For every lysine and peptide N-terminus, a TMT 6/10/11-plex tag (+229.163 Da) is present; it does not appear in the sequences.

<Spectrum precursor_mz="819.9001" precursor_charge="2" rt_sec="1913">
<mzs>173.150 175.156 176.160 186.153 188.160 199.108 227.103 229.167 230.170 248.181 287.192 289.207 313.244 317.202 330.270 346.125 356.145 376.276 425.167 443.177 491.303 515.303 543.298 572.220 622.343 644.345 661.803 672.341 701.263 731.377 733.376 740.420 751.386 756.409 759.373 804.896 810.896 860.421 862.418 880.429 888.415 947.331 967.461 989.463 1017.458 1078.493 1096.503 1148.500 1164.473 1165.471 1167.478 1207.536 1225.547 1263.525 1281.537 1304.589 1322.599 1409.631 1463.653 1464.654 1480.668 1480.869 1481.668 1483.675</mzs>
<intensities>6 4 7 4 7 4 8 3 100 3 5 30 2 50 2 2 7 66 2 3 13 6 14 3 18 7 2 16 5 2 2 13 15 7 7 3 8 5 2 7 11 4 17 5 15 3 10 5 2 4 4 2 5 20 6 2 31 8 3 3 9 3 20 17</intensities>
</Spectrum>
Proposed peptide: SPEESEEMDK
Est. probability: 99%
Modified residues: only the fixed ones
Elemental formula: C62[13C]8H113N13[15N]2O27S
Intensity explained: 78%
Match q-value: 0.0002
Residues whose order the peaks leave open: none
Assignments:
* 376.276 = y1
* 491.303 = y2
* 622.343 = y3
* 751.386 = y4
* 880.429 = y5
* 967.461 = y6
* 1096.503 = y7
* 1225.547 = y8
* 1322.599 = y9
* 661.803 = y9^2
* 317.202 = b1
* 543.298 = b3
* 672.341 = b4
* 759.373 = b5
* 888.415 = b6
* 1017.458 = b7
* 1148.500 = b8
* 1263.525 = b9
* 733.376 = y4-H2O
* 862.418 = y5-H2O
* 1078.493 = y7-H2O
* 1207.536 = y8-H2O
* 1304.589 = y9-H2O
* 289.207 = a1
* 515.303 = a3
* 644.345 = a4
* 731.377 = a5
* 860.421 = a6
* 989.463 = a7
* 810.896 = precursor-H2O^2
* 199.108 = internal PE-CO
* 227.103 = internal PE
* 346.125 = internal EES
* 356.145 = internal PEE
* 443.177 = internal PEES
* 572.220 = internal PEESE
* 701.263 = internal PEESEE
* 230.170 = whole tag

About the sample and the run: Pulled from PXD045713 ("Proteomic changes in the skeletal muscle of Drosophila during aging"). Species sampled: Drosophila melanogaster. Sample details: run type: fraction series; strain: w1118; material: thorax (skeletal muscle), male; mixed conditions: age 1 week and 8 weeks; fraction: 15. Protein digestion was performed with trypsin. The measurements used Orbitrap Fusion as the mass spectrometer and HCD for fragmentation.